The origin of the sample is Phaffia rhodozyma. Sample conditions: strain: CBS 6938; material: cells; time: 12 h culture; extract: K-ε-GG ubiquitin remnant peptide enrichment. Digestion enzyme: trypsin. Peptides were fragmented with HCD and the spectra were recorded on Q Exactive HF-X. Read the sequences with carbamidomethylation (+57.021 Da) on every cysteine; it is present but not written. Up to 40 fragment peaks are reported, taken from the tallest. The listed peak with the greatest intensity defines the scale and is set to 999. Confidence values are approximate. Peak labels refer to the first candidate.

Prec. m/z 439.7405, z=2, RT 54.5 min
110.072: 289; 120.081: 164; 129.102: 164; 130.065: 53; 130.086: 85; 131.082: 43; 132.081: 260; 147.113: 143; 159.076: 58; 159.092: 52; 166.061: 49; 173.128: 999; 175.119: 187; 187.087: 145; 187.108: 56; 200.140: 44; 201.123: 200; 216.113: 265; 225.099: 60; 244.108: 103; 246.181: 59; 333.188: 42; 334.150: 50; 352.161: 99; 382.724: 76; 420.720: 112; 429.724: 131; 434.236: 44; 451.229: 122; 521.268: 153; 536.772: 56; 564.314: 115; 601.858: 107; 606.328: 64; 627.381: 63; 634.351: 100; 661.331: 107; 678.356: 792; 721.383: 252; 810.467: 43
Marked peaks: 175.119: y1 +R, 451.229: y3 +FE, 564.314: y4 +L, 678.356: y5 +N, 201.123: b2 +TV, 661.331: y5-NH3, 173.128: a2, 120.081: imm F
Peptide: TVNLFER (very strong)
PTMs: none; Elemental formula: C39H63N11O12; Monoisotopic mass: 877.4658 Da; Error: +0.8 ppm; Share of listed intensity explained: 45%; Backbone bonds with an ion: 4 of 6; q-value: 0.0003; Protein: Tetratricopeptide repeat-containing domain (A0A0F7SHS3); Location: 228-234; Stretches of unproven order: T1-V2, F5-E6